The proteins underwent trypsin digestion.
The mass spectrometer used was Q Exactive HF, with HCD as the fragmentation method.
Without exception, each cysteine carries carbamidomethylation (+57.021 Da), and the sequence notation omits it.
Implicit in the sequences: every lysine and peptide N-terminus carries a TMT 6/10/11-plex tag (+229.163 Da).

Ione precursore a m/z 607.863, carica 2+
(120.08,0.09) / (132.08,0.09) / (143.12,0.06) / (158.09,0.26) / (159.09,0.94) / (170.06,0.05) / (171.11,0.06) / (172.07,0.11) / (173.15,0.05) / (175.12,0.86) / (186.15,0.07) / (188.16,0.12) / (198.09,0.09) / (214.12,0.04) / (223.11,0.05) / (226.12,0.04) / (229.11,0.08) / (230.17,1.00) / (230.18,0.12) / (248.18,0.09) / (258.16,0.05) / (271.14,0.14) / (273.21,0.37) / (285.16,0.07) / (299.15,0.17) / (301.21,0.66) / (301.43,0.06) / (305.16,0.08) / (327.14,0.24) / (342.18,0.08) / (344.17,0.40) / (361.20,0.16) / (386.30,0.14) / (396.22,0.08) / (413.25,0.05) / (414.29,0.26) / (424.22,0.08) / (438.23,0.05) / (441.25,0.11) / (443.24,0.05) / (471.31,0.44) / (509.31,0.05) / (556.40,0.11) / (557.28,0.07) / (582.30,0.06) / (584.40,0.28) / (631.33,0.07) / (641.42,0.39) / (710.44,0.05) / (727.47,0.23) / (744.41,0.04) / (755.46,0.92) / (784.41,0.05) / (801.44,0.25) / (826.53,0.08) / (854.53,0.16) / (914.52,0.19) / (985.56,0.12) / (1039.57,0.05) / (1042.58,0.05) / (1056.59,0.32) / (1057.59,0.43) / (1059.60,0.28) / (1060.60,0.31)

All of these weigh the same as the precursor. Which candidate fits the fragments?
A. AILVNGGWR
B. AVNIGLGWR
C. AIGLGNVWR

Final answer: C, AIGLGNVWR.

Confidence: near certain
Fragment matches:
int(IG-CO): 143.12
y1-NH3: 158.09
imm. W: 159.09
int(IG): 171.11
int(GN): 172.07
y1: 175.12
int(NV): 214.12
tag ion: 230.17
int(GNV): 271.14
a1: 273.21
int(LGN): 285.16
b1: 301.21
int(GLGN): 342.18
y2-NH3: 344.17
y2: 361.20
a2: 386.30
b2: 414.29
y3-NH3: 443.24
b3: 471.31
a4: 556.40
y4-NH3: 557.28
b4: 584.40
y5: 631.33
b5: 641.42
a6: 727.47
y6: 744.41
b6: 755.46
y7-NH3: 784.41
y7: 801.44
a7: 826.53
b7: 854.53
y8: 914.52